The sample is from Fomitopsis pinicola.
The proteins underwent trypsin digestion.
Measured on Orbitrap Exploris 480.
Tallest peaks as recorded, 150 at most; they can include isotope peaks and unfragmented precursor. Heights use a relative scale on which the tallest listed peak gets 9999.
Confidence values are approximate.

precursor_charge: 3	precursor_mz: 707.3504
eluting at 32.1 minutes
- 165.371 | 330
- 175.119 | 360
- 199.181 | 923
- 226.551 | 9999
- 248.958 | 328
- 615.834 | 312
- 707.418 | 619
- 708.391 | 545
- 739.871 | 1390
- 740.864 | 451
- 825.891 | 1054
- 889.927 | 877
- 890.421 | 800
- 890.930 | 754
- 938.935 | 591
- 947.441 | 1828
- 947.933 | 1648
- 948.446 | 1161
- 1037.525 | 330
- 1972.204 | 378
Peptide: LLDGAGDYGNEKEAGEGLRR
Confidence: 0.90
Other contenders: none found
Explained intensity: 28% | Backbone bonds with an ion: 5 of 19
Ions assigned: 175.119: y1; 739.871: y13++; 825.891: y15++; 889.927: y17++; 947.441: y18++; 938.935: y18-NH3++; 199.181: a2